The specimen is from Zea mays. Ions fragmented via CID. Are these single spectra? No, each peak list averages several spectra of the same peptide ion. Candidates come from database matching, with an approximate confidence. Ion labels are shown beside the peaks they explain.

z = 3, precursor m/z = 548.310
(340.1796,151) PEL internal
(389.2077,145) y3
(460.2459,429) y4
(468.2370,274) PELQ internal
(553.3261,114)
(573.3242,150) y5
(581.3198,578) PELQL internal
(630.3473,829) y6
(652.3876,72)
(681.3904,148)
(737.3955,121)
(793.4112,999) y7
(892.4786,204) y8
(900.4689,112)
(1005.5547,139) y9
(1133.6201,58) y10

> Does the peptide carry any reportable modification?
No.

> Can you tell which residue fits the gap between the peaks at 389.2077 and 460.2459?
The spacing comes out at 71.0382. That corresponds to alanine (A), residue mass 71.0371.

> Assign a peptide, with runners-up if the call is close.
AVPELQLVYGIAVDR
Probability correct: 99%
Alternatives: nothing close

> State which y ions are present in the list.
y3, y4, y5, y6, y7, y8, y9 and y10.

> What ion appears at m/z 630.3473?
m/z 630.3473 corresponds to y6, i.e. the last 6 residues (GIAVDR), charge 1+.